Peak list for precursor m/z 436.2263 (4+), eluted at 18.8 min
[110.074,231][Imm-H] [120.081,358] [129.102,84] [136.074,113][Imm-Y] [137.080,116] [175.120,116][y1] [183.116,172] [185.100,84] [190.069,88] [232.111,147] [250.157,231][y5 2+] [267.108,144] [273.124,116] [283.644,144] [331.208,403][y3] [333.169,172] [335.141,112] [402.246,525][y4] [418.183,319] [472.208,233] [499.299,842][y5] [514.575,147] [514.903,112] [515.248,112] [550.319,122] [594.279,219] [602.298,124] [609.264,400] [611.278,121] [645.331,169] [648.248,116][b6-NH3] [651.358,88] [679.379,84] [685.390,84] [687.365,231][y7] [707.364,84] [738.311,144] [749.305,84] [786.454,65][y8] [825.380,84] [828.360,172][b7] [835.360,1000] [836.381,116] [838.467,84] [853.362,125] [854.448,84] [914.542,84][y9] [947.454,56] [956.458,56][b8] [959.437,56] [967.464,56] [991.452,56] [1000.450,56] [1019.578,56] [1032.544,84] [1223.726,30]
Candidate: C(+57.02)GPNVHYKVTSPAGVR
How sure: 0.90
Not ruled out: nothing close
Precursor error: +1.8 ppm
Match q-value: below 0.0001

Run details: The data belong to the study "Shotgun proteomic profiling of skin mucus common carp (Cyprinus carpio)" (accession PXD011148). The specimen is from Cyprinus carpio. Experimental condition: material: skin mucus; treatment: non-exposed control; group: non-exposed control. Protease: trypsin. Acquired on TripleTOF 5600.